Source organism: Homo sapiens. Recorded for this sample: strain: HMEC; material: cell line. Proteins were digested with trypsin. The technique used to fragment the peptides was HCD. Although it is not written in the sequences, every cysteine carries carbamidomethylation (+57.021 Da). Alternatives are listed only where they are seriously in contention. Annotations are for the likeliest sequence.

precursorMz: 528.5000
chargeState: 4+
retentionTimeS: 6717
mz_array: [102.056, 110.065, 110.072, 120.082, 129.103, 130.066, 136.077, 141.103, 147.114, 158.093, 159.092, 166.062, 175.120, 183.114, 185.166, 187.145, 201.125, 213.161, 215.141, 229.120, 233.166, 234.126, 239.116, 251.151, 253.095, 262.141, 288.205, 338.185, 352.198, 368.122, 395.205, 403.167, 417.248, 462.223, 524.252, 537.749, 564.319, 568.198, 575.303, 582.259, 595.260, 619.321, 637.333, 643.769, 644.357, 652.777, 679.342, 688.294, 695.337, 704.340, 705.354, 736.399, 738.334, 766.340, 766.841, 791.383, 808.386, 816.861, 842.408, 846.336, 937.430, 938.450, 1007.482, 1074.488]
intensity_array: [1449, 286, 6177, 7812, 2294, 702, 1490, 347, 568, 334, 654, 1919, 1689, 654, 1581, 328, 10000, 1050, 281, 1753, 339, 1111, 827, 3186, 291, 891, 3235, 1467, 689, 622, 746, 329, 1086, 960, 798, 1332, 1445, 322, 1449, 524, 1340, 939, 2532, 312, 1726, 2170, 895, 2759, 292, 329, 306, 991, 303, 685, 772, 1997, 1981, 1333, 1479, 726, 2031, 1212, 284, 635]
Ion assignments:
mz,ion
175.120,y1+
288.205,y2+
417.248,y3+
564.319,y4+
679.342,y5+
808.386,y6+
937.430,y7+
1074.488,y8+
537.749,y8++
595.260,y9++
652.777,y10++
688.294,y11++
766.340,y13++
816.861,y14++
229.120,b2+
637.333,b6+
736.399,b7+
158.093,y1-NH3+
643.769,y10-H2O++
619.321,b6-H2O+
201.125,a2+
239.116,int HT
251.151,int IH
253.095,int DH
352.198,int IHT
368.122,int N(deam)DH
395.205,int HTGV
102.056,imm E
110.072,imm H
120.082,imm F
766.841,y13++ M+1
Putative IDs: {"DLIHTGVAN(deam)DHEEDFELR": "99%"}
PTMs: deamidation on N9; Formula: C90H135N25O34; Calculated monoisotopic mass: 2109.9603 Da; Error: +5.0 ppm; Backbone bonds with an ion: 15 of 17; Taxon: Homo sapiens; Stretches of unproven order: D1-L2, I3-H4